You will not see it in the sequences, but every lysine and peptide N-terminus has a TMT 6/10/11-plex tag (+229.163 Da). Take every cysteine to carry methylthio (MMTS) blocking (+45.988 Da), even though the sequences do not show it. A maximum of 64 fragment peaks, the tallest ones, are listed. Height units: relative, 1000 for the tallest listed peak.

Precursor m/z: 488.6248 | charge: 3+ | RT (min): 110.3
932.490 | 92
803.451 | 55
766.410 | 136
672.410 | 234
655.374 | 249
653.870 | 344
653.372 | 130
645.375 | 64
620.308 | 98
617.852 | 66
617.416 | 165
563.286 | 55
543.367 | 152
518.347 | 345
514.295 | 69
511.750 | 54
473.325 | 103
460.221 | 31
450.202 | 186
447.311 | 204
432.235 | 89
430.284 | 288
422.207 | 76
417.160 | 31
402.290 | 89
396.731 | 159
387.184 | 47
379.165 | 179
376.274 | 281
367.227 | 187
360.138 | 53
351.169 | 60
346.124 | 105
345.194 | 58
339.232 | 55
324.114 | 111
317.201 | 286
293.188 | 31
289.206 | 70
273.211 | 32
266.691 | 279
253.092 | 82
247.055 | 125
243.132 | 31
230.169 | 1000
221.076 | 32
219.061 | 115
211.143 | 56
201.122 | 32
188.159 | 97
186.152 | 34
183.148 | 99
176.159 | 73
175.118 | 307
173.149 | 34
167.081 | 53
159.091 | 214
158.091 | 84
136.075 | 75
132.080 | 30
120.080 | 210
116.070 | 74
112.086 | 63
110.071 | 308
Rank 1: SLLEMEKR (0.99)
Mods: only the fixed ones
Chemical formula: C58[13C]8H116N14[15N]2O18S
Monoisotopic mass: 1462.8583 Da
Mass error: -3.9 ppm
Backbone bonds with an ion: 7 of 7
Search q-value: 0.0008
Protein: Protein phosphatase 1 regulatory subunit 12A (Ppp1r12a, Q10728)
Position in protein: 980-987
Organism: Rattus norvegicus
Measured neutral mass: 1462.853 Da
Ion assignments: y1 175.118, y2++ 266.691, y4++ 396.731, b1 317.201, b2 430.284, b3 543.367, b4 672.410, b5 803.451, b6 932.490, b7++ 645.375, y1-NH3 158.091, a1 289.206, a2 402.290, R-NH3 immonium 112.086, whole tag 230.169

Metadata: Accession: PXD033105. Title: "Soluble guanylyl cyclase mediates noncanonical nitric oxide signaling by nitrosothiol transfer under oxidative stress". The study covers Mus musculus and Rattus norvegicus. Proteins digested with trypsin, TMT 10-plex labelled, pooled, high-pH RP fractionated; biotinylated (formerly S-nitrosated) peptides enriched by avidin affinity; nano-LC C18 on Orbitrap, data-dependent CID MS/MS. Digest: trypsin. Tandem mass spectra were obtained on Q Exactive HF.